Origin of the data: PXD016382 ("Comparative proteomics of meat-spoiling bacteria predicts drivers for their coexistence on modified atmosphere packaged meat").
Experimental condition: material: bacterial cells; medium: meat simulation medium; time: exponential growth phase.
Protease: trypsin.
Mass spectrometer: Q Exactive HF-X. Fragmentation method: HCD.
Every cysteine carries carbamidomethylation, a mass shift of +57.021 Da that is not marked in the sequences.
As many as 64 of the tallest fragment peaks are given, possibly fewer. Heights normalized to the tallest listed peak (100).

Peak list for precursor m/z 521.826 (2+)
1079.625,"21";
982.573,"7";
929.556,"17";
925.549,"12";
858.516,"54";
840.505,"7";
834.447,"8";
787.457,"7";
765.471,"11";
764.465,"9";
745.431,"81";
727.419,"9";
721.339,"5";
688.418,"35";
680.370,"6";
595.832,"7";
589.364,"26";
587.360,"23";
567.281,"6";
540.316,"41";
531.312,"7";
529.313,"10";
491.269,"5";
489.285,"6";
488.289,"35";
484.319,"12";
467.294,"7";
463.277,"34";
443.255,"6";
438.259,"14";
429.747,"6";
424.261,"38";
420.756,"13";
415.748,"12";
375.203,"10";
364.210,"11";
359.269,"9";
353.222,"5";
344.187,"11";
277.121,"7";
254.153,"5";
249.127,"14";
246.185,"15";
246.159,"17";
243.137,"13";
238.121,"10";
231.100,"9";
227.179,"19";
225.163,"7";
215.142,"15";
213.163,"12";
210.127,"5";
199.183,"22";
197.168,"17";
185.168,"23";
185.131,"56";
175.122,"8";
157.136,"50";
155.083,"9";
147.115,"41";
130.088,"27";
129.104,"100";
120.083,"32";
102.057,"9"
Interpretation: LALGTVIEAR (0.50); or LAIGTVIEAR (0.50)
Peak assignments (best match): y7 (745.431), b2 (185.131), y8 (858.516), a2 (157.136), y4 (488.289), y5 (587.360), y2 (246.159), y9 (929.556), y8-H2O²⁺ (420.756), y7-H2O²⁺ (364.210), y3 (375.203), imm(E) (102.057), y7-H2O (727.419), y1 (175.122), y8-H2O (840.505), int TVIE (443.255)